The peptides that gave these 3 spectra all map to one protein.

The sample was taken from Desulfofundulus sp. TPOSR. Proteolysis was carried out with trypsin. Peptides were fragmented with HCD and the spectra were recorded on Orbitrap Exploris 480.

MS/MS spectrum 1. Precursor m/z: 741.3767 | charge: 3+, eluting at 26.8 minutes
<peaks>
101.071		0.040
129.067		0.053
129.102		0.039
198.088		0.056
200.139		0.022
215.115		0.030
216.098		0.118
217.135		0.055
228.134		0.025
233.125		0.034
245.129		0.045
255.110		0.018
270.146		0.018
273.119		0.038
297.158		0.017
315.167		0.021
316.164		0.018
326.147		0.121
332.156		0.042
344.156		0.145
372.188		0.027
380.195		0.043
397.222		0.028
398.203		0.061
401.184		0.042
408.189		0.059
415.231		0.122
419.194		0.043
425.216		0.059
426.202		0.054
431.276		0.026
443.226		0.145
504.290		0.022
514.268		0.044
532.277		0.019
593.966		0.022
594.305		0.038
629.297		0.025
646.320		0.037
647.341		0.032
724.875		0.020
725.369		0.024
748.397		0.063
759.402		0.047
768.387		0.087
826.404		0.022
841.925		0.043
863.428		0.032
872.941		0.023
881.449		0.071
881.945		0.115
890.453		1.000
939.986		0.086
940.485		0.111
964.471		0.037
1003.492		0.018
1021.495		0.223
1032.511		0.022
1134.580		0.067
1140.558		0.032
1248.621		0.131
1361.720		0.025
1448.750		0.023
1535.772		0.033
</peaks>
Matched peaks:
- 431.276: y4
- 647.341: y6 +SE
- 748.397: y7 +T
- 863.428: y8 +D
- 964.471: y9 +T
- 1021.495: y10 +G
- 1134.580: y11 +L
- 1248.621: y12 +N
- 1361.720: y13 +I
- 1448.750: y14 +S
- 724.875: y14(2+)
- 1535.772: y15 +S
- 768.387: y15(2+)
- 841.925: y16(2+) +F
- 890.453: y17(2+) +P
- 939.986: y18(2+) +V
- 129.067: b2 +AG
- 216.098: b3 +S
- 344.156: b4 +Q
- 443.226: b5 +V
- 129.102: y1-H2O
- 1003.492: y10-H2O
- 881.449: y17-H2O(2+)
- 881.945: y17-NH3(2+)
- 198.088: b3-H2O
- 326.147: b4-H2O
- 425.216: b5-H2O
- 426.202: b5-NH3
- 101.071: a2
- 316.164: a4
- 415.231: a5
- 200.139: internal QV-CO
- 217.135: internal PF-CO
- 228.134: internal QV
- 245.129: internal PF
- 255.110: internal GSQ-H2O
- 273.119: internal GSQ
- 297.158: internal SQV-H2O
- 315.167: internal SQV
- 372.188: internal GSQV
- 419.194: internal PFSS
- 532.277: internal PFSSI
- 646.320: internal PFSSIN
- 940.485: y18(2+) iso1
Best candidate: AGSQVPFSSINLGTDTSEAGRK (prob. 0.99)

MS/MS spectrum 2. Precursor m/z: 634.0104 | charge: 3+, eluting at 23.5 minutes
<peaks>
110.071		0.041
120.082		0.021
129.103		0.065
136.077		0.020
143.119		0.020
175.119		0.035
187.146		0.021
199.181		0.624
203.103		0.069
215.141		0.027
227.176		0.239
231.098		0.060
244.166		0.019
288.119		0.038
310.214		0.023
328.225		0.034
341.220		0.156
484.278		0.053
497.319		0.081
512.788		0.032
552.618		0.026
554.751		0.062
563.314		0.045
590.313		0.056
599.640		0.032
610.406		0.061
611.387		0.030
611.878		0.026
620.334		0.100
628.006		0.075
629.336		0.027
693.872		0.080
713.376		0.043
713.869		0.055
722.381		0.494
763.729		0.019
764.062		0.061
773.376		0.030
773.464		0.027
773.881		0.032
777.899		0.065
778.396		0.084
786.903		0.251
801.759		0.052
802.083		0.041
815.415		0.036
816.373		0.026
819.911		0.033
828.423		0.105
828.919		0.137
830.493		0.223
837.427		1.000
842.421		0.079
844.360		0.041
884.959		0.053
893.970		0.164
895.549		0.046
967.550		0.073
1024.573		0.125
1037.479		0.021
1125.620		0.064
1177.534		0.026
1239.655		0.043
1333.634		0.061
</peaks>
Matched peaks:
- 244.166: y2 +PK
- 341.220: y3 +P
- 497.319: y4 +R
- 610.406: y5 +I
- 773.464: y6 +Y
- 830.493: y7 +G
- 967.550: y8 +H
- 484.278: y8(2+)
- 1024.573: y9 +G
- 512.788: y9(2+)
- 1125.620: y10 +T
- 563.314: y10(2+)
- 1239.655: y11 +N
- 620.334: y11(2+)
- 693.872: y12(2+) +F
- 722.381: y13(2+) +G
- 786.903: y14(2+) +E
- 837.427: y15(2+) +T
- 893.970: y16(2+) +L
- 227.176: b2 +LL
- 328.225: b3 +T
- 129.103: y1-H2O
- 713.376: y13-H2O(2+)
- 713.869: y13-NH3(2+)
- 777.899: y14-H2O(2+)
- 778.396: y14-NH3(2+)
- 828.423: y15-H2O(2+)
- 884.959: y16-H2O(2+)
- 310.214: b3-H2O
- 199.181: a2
- 628.006: parent-H2O(3+)
- 187.146: internal LT-CO
- 203.103: internal TE-CO
- 215.141: internal LT
- 231.098: internal TE
- 288.119: internal TEG
- 110.071: immonium H
- 120.082: immonium F
- 136.077: immonium Y
- 828.919: y15-H2O(2+) iso1
Best candidate: LLTEGFNTGHGYIRPPK (prob. 0.99)

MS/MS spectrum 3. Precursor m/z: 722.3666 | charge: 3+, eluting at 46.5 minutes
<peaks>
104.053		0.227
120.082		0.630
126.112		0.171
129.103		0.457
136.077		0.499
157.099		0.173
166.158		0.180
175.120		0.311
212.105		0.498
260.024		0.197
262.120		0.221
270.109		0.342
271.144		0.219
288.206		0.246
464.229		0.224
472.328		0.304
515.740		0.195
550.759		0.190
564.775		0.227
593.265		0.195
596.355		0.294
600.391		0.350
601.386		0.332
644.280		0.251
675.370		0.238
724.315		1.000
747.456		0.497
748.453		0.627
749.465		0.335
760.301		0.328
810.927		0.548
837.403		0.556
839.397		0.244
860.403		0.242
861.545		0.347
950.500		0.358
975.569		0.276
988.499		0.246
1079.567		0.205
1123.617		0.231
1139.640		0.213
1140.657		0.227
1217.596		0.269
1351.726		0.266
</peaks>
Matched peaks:
- 175.120: y1 +R
- 288.206: y2 +I
- 472.328: y4 +LA
- 600.391: y5 +Q
- 747.456: y6 +F
- 975.569: y8 +DL
- 675.370: y11(2+) +PNY
- 157.099: b2 +GV
- 271.144: b3 +N
- 129.103: a2
- 270.109: internal PGD
- 120.082: immonium F
- 136.077: immonium Y
Best candidate: GVNFEPGDPNYDLFQLAIR (prob. 0.99)

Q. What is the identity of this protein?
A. Ribonucleoside-triphosphate reductase class III catalytic subunit (SAMN02745219_00654, A0A1M6CET6, Desulfofundulus thermosubterraneus).

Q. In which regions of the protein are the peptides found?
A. LLTEGFNTGHGYIRPPK (179-195), AGSQVPFSSINLGTDTSEAGRK (258-279), GVNFEPGDPNYDLFQLAIR (310-328).

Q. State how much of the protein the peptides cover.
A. The peptides cover 58 of the 672 residues, i.e. 9%.